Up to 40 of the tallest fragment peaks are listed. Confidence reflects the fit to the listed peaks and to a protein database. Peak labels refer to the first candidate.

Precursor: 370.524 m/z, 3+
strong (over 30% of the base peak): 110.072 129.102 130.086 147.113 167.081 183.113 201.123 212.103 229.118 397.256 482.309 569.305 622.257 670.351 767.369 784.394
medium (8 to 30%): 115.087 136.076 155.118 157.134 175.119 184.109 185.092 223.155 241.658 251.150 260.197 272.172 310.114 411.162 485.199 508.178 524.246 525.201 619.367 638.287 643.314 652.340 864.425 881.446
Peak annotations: 147.113 -> y1 +K | 260.197 -> y2 +I | 397.256 -> y3 +H | 569.305 -> y5 +GD | 670.351 -> y6 +T | 784.394 -> y7 +N | 881.446 -> y8 +P | 229.118 -> b2 +LD | 129.102 -> y1-H2O | 130.086 -> y1-NH3 | 652.340 -> y6-H2O | 767.369 -> y7-NH3 | 864.425 -> y8-NH3 | 201.123 -> a2 | 184.109 -> internal PN-CO | 212.103 -> internal PN | 223.155 -> internal HI-CO | 251.150 -> internal HI | 310.114 -> internal GDH | 411.162 -> internal TGDH | 485.199 -> internal PNTGD | 622.257 -> internal PNTGDH | 110.072 -> Imm-H
Possible peptides:
1. LDPNTGDHIK [99%]
Modified residues: none
Theoretical neutral mass: 1108.5513 Da
Matched intensity: 66%
Backbone bonds with an ion: 7 of 9
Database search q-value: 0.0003
Order not shown by the fragments: L1-D2, G6-D7

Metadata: The study covers Spodoptera frugiperda and Trichoplusia ni. Sample conditions: strain: Sf21; material: cells; extract: tryptic peptides, high pH reversed-phase prefractionated; method: MaxQuant Andromeda peak list, HCD FTMS. Cleaved with trypsin. Processing: isotope clusters collapsed and converted to charge 1; other peaks left as measured.